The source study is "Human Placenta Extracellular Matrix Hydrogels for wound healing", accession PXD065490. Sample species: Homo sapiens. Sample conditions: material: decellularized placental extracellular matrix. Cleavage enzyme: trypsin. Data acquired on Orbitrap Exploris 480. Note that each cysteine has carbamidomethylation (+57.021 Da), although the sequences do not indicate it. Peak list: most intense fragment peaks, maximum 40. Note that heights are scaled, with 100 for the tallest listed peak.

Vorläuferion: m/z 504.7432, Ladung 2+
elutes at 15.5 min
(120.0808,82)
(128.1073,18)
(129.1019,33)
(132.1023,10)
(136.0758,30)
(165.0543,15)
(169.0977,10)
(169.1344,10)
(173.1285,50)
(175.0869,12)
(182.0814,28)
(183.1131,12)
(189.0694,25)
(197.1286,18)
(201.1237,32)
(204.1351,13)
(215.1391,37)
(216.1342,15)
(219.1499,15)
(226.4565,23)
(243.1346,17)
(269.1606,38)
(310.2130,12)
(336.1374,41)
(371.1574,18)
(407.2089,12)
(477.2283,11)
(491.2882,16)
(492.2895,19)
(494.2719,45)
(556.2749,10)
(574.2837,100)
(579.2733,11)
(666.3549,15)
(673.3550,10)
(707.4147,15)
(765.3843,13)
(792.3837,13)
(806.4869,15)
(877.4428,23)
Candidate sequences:
1. MGFVPSADGK - confident, 99%
Modified residues: none
Monoisotopic mass: 1007.4746 Da
Precursor error: -2.7 ppm
Bonds covered: 6 of 9
Species: Homo sapiens
Precursor neutral mass: 1007.472 Da
Termini: one end was not made by the enzyme
Identified fragments:
(120.0808,82) "imm(F)"
(128.1073,18) "n/a"
(129.1019,33) "y1-H2O"
(132.1023,10) "n/a"
(136.0758,30) "n/a"
(165.0543,15) "n/a"
(169.0977,10) "n/a"
(169.1344,10) "n/a"
(173.1285,50) "n/a"
(175.0869,12) "n/a"
(182.0814,28) "n/a"
(183.1131,12) "n/a"
(189.0694,25) "b2"
(197.1286,18) "n/a"
(201.1237,32) "n/a"
(204.1351,13) "y2"
(215.1391,37) "n/a"
(216.1342,15) "n/a"
(219.1499,15) "n/a"
(226.4565,23) "n/a"
(243.1346,17) "n/a"
(269.1606,38) "n/a"
(310.2130,12) "n/a"
(336.1374,41) "b3"
(371.1574,18) "internal-PSAD"
(407.2089,12) "n/a"
(477.2283,11) "y5"
(491.2882,16) "n/a"
(492.2895,19) "n/a"
(494.2719,45) "n/a"
(556.2749,10) "y6-H2O"
(574.2837,100) "y6"
(579.2733,11) "n/a"
(666.3549,15) "n/a"
(673.3550,10) "y7"
(707.4147,15) "n/a"
(765.3843,13) "n/a"
(792.3837,13) "n/a"
(806.4869,15) "n/a"
(877.4428,23) "y9"